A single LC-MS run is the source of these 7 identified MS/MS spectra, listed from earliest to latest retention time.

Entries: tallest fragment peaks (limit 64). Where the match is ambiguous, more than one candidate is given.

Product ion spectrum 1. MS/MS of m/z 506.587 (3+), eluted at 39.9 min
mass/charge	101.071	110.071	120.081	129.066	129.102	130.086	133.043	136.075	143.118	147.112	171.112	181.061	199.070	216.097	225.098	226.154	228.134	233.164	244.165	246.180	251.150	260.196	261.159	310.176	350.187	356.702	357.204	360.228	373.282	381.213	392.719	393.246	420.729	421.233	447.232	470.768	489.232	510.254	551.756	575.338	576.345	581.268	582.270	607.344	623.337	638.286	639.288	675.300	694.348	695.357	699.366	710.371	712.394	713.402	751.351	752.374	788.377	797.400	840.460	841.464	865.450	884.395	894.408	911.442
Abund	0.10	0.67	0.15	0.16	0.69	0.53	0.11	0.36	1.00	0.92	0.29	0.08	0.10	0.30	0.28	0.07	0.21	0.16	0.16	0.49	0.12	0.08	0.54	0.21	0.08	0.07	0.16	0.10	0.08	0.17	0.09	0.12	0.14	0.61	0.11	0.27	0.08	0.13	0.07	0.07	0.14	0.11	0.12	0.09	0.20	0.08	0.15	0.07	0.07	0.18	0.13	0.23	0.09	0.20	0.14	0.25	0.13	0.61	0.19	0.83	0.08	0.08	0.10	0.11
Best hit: ASIHLHC[+57.0215]PEGATPK (prob. 0.90)
Molecular formula: C65H104N20O20S
What each peak is:
| m/z | ion |
|---|---|
| 110.071 | imm H |
| 129.102 | y1-18 |
| 130.086 | y1-17 |
| 133.043 | imm C(cam) |
| 147.112 | y1 |
| 226.154 | y2-18 |
| 228.134 | y5-18(2+) |
| 244.165 | y2 |
| 350.187 | y7(2+) |
| 551.756 | b10(2+) |
| 699.366 | y7 |

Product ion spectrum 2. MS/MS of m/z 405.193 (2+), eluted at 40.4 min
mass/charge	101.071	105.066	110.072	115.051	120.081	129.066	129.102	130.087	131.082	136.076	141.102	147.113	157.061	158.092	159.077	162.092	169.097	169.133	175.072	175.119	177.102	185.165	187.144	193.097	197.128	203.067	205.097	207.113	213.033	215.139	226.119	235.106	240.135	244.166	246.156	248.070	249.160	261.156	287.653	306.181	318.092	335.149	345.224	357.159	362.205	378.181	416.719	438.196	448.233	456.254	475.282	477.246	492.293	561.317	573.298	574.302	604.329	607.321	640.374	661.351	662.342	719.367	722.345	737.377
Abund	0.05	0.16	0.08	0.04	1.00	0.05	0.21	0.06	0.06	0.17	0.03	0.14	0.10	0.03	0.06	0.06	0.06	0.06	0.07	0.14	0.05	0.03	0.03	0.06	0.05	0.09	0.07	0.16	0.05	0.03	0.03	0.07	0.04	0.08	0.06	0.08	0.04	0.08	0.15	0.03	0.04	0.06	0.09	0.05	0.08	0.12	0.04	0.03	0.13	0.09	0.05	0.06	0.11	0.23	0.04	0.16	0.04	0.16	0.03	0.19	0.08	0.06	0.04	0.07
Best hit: SDDFVAR (prob. 0.99)
Molecular formula: C34H52N10O13
What each peak is:
| m/z | ion |
|---|---|
| 120.081 | imm F |
| 158.092 | y1-17 |
| 175.072 | a2 |
| 175.119 | y1 |
| 203.067 | b2 |
| 246.156 | y2 |
| 318.092 | b3 |
| 345.224 | y3 |
| 492.293 | y4 |
| 607.321 | y5 |
| 722.345 | y6 |

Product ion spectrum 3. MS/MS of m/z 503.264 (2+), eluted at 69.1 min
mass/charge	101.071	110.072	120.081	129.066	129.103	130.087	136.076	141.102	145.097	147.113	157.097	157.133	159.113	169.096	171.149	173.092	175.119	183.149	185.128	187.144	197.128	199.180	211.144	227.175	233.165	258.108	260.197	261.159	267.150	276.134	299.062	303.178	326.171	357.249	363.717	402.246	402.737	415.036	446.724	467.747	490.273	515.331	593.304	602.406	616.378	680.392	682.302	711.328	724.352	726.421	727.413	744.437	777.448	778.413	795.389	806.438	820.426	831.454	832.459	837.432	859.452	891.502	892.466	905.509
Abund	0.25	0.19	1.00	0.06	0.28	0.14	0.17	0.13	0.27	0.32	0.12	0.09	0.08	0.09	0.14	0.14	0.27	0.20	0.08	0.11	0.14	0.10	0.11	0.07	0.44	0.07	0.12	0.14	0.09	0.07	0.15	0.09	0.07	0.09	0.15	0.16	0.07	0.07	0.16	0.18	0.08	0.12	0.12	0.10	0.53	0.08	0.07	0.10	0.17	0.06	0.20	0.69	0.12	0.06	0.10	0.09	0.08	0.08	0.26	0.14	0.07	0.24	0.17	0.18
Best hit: APLDYDLAK (prob. 0.90)
Molecular formula: C46H72N10O15
What each peak is:
| m/z | ion |
|---|---|
| 129.103 | y1-18 |
| 130.087 | y1-17 |
| 136.076 | imm Y |
| 141.102 | a2 |
| 147.113 | y1 |
| 169.096 | b2 |
| 467.747 | y8(2+) |
| 724.352 | y6 |
| 837.432 | y7 |

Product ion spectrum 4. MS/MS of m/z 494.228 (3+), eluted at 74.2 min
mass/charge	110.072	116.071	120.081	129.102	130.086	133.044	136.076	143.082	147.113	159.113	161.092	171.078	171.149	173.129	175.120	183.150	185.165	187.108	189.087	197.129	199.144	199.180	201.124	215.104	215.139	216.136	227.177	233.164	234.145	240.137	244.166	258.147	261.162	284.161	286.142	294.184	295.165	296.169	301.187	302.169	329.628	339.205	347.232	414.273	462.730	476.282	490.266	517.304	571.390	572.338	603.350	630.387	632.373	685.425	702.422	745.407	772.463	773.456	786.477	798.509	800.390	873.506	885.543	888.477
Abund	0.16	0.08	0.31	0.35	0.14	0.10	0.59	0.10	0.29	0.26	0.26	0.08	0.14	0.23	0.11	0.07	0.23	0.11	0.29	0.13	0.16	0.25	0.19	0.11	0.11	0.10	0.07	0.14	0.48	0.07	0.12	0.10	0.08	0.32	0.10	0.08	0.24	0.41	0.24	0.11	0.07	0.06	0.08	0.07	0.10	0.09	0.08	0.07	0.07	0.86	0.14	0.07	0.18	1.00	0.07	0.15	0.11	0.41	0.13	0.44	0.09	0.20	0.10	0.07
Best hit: C[+57.0215]DIC[+57.0215]HYPIQFK (prob. 0.90)
Molecular formula: C66H97N17O18S2
What each peak is:
| m/z | ion |
|---|---|
| 110.072 | imm H |
| 120.081 | imm F |
| 129.102 | y1-18 |
| 130.086 | y1-17 |
| 133.044 | a1 |
| 136.076 | imm Y |
| 147.113 | y1 |
| 294.184 | y2 |
| 632.373 | y5 |

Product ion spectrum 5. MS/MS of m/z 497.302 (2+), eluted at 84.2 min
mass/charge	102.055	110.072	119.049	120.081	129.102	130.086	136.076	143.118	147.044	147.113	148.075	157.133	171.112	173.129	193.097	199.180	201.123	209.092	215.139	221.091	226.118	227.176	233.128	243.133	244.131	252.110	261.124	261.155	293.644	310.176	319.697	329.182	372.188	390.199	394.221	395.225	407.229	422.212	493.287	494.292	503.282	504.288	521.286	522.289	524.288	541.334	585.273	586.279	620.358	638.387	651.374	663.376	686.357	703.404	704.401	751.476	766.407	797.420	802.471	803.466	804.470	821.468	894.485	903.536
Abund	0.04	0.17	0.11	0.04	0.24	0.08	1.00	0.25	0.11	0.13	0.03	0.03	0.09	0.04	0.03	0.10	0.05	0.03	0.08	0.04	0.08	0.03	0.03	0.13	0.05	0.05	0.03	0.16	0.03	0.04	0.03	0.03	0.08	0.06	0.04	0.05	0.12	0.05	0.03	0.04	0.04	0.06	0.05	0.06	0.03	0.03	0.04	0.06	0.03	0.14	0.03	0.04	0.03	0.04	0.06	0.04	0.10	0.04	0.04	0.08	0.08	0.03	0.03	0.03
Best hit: IELPPLSPK (prob. 0.90)
Molecular formula: C47H80N10O13
What each peak is:
| m/z | ion |
|---|---|
| 102.055 | imm E |
| 129.102 | y1-18 |
| 130.086 | y1-17 |
| 147.113 | y1 |
| 215.139 | a2 |
| 243.133 | b2 |
| 319.697 | y6(2+) |
| 541.334 | y5 |
| 638.387 | y6 |
| 751.476 | y7 |

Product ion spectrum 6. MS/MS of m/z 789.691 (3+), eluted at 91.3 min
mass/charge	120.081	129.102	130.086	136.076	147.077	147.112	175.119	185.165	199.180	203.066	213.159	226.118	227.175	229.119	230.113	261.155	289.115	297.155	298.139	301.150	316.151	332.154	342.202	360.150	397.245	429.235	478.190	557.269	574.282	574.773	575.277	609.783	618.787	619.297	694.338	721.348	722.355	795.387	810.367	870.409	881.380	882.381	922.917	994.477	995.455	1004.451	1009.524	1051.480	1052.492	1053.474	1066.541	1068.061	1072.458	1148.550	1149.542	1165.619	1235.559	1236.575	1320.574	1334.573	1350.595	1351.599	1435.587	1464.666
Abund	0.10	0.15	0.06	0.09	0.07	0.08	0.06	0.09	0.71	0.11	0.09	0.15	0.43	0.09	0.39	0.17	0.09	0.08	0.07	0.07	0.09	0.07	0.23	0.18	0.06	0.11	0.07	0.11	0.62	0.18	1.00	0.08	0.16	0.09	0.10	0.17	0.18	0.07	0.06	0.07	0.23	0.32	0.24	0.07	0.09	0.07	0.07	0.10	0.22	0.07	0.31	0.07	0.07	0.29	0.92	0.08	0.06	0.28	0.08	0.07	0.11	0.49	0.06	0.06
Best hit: SSNAYPQALDFTSDLSHDENR (prob. 0.90)
Molecular formula: C99H147N29O39
What each peak is:
| m/z | ion |
|---|---|
| 120.081 | imm F |
| 136.076 | imm Y |
| 147.077 | a2 |
| 175.119 | y1 |
| 289.115 | b3 |
| 332.154 | a4 |
| 360.150 | b4 |
| 810.367 | y14(2+) |
| 870.409 | y7 |
| 922.917 | y16(2+) |
| 995.455 | y17-18(2+) |
| 1004.451 | y17(2+) |
| 1072.458 | y9 |
| 1320.574 | y11 |
| 1435.587 | y12 |

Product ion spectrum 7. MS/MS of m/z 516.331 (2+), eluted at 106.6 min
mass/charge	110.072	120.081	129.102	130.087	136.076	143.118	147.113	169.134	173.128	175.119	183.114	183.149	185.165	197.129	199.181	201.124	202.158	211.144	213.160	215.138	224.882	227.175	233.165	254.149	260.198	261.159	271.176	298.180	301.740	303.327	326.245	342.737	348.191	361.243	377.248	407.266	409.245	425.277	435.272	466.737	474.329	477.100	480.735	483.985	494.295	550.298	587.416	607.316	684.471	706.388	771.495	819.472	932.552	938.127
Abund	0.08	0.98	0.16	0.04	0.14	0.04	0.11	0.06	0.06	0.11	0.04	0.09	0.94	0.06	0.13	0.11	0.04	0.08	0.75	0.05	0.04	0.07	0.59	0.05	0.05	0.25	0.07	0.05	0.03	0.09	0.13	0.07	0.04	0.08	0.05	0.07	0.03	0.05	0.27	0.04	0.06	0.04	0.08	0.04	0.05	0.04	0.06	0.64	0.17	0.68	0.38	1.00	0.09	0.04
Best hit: FLSPLLTLK (prob. 0.99)
Molecular formula: C51H86N10O12
What each peak is:
| m/z | ion |
|---|---|
| 120.081 | imm F |
| 129.102 | y1-18 |
| 130.087 | y1-17 |
| 147.113 | y1 |
| 233.165 | a2 |
| 260.198 | y2 |
| 261.159 | b2 |
| 342.737 | y6(2+) |
| 348.191 | b3 |
| 361.243 | y3 |
| 377.248 | y7-18(2+) |
| 425.277 | int PLLT |
| 474.329 | y4 |
| 587.416 | y5 |
| 684.471 | y6 |
| 771.495 | y7 |

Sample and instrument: Proteolysis was carried out with trypsin. Acquired with HCD fragmentation.